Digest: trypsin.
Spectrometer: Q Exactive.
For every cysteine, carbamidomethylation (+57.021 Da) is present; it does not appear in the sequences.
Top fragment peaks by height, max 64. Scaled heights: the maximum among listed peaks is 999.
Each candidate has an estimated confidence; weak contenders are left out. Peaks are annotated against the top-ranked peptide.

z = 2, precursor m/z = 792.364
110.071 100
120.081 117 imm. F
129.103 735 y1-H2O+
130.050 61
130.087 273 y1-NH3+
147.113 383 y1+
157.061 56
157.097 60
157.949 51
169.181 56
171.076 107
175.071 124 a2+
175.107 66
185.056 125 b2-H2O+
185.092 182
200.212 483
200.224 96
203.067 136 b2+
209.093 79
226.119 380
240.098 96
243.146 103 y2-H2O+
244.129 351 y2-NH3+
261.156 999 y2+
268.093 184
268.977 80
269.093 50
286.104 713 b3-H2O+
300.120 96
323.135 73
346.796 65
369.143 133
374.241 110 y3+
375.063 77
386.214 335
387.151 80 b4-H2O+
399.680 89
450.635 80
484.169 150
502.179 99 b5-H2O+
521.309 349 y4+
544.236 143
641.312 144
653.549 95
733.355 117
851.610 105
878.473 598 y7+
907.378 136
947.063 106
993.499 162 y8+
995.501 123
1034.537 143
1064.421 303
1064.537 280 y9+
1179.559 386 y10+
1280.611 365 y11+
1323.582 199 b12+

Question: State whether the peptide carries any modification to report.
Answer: No reportable modification.

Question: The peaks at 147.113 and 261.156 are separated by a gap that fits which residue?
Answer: The separation is 114.043, consistent with asparagine (N) at residue mass 114.043.

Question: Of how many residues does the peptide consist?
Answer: The peptide is 14 residues long.

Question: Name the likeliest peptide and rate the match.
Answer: DSTTDADNKDFINK, confident, 99%

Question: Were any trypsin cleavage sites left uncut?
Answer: Total missed: 1 (after K9).

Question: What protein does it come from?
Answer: PTS beta-glucoside transporter subunit EIIBCA (FUT82_07755, A0AAE6ITI3, Treponema phagedenis), residues 452 to 465; it is shared, with other genes numbering 1.